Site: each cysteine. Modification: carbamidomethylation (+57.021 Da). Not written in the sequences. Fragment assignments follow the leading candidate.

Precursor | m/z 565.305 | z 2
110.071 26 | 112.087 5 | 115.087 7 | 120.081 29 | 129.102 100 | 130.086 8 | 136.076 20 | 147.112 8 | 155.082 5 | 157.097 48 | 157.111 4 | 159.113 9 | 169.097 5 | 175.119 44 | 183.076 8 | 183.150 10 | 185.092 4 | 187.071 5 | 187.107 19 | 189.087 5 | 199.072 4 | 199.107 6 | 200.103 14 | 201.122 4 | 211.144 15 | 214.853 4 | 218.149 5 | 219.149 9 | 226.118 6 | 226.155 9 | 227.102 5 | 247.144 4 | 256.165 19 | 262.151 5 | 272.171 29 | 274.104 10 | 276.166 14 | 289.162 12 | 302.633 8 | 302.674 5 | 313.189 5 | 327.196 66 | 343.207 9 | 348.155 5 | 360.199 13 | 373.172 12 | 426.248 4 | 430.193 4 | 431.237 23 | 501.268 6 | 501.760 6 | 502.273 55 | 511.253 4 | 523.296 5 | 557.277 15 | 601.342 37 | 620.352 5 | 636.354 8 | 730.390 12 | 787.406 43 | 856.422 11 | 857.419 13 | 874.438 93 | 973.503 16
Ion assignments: 112.087 imm(R-NH3); 129.102 a2; 157.097 b2; 159.113 internal VS-CO; 169.097 internal VS-H2O; 175.119 y1; 187.071 internal GE; 187.107 internal VS; 200.103 internal AAG; 256.165 b3; 274.104 internal SGE; 289.162 y3; 313.189 internal VAAA; 360.199 y4; 373.172 internal VSGE; 431.237 y5; 502.273 y6; 511.253 b6-H2O; 601.342 y7; 730.390 y8; 787.406 y9; 856.422 y10-H2O; 857.419 y10-NH3; 874.438 y10; 973.503 y11
Best match: GVVSGEVAAAGGR
Match probability: 0.99
Mods: none
Calculated monoisotopic mass: 1128.5887 Da
Matched intensity: 61%
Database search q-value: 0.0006
Protein: Pre-mRNA-splicing factor ISY1 (LOC100837197, I1IBB5)
Taxon: Brachypodium distachyon
Measured neutral mass: 1128.595 Da
Residues the ladder does not order: G1-V2

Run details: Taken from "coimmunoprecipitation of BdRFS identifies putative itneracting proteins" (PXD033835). Source organism: Brachypodium distachyon. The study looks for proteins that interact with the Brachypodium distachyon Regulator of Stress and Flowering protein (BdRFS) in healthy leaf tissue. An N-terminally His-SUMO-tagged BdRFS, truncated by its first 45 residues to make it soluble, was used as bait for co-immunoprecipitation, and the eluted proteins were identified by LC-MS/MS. Sample details: material: leaf; health: healthy; extract: co-immunoprecipitation eluate, in-gel trypsin digest. The proteins were cleaved with trypsin. Instrument = Q Exactive HF; fragmentation = HCD.